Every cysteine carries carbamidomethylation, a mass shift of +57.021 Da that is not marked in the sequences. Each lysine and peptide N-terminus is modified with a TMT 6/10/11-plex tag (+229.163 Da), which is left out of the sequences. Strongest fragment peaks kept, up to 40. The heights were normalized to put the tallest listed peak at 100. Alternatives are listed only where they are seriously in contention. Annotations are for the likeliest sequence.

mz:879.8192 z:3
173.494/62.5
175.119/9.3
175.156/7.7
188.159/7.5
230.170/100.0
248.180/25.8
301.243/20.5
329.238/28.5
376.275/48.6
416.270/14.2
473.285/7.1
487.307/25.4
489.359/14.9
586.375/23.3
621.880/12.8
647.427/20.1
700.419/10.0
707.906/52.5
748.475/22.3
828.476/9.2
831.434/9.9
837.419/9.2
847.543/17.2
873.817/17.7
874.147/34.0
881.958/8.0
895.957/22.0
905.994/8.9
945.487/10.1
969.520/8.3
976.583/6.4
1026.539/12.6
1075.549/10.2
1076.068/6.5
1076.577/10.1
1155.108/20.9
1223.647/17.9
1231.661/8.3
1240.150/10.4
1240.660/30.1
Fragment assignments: y1 = 376.275; y2 = 489.359; y4 = 647.427; y5 = 748.475; y6 = 847.543; y7 = 976.583; y9 = 1223.647; y15++ = 969.520; y16++ = 1026.539; y17++ = 1076.068; y19++ = 1155.108; b1 = 329.238; b2 = 416.270; b3 = 487.307; b4 = 586.375; b5 = 700.419; b7 = 828.476; b9++ = 621.880; b11++ = 707.906; b13++ = 831.434; b14++ = 895.957; b15++ = 945.487; a1 = 301.243; parent-H2O+++ = 873.817; parent-NH3+++ = 874.147; whole tag = 230.170; y17++ iso1 = 1076.577
Top hit: VSAVNGAGKGDSCEVTGTIK (0.99)
Mods: only the fixed ones; Elemental formula: C103[13C]12H196N27[15N]3O37S; Mass error: -2.1 ppm; Matched intensity: 74%; Bond coverage: 14 of 19; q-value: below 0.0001

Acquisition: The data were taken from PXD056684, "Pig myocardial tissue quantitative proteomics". The specimen is from Sus scrofa domesticus. Experimental condition: strain: Large White; material: myocardial tissue. Proteins were cut into peptides with trypsin. MS2 spectra: HCD, acquired on Orbitrap Fusion.